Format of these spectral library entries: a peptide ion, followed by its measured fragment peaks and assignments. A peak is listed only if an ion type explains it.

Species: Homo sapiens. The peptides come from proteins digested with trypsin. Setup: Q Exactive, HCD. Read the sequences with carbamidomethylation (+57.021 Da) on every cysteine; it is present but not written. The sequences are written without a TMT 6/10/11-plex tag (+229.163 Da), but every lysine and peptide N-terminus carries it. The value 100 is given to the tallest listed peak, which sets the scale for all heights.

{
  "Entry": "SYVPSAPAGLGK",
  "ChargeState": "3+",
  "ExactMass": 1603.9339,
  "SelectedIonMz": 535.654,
  "mz_values": [136.076, 141.102, 169.097, 226.119, 230.170, 317.203, 376.276, 386.250, 433.297, 452.271, 462.255, 480.266, 546.382, 551.340, 579.334, 603.403, 674.440, 676.388, 735.421, 745.409, 763.419, 771.493, 806.462, 816.444, 834.456, 1059.566],
  "intensity_values": [8, 25, 26, 28, 46, 14, 29, 9, 98, 12, 5, 55, 18, 22, 100, 62, 41, 4, 9, 25, 32, 15, 14, 10, 30, 3],
  "assignment": ["imm Y", "int AP-CO", "int AP", "int PAG", "tag ion", "b1", "y1", "y6++", "y2", "a2", "b2-H2O", "b2", "y3", "a3", "b3", "y4", "y5", "b4", "a5", "b5-H2O", "b5", "y6", "a6", "b6-H2O", "b6", "b9"]
}
Confidence: almost certain